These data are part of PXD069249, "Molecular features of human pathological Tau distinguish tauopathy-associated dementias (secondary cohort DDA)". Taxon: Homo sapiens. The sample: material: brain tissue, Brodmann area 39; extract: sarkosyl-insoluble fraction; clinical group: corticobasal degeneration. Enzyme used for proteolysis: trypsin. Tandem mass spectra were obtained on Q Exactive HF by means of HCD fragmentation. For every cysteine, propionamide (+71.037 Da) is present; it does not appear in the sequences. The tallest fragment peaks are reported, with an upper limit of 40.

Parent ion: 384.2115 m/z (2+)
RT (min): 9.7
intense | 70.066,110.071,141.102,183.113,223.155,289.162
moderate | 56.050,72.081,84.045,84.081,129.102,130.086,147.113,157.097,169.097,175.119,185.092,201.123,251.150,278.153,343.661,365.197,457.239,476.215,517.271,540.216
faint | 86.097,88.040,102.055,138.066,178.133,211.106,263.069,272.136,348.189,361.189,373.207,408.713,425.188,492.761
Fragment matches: Imm-V (72.08) | Imm-E-18 (84.05) | Imm-L/I (86.10) | Imm-E (102.06) | Imm-H (110.07) | y1 (175.12) | a2 (223.16) | b2 (251.15) | y3 (361.19) | y5 (517.27)
Best match: HLVGGER
Match confidence: weak, 40%
Other candidates: HLGSTPR [very weak, 30%]; anything else [very weak, 30%]
Different peptides fit this precursor.
Neutral mass: 766.408 Da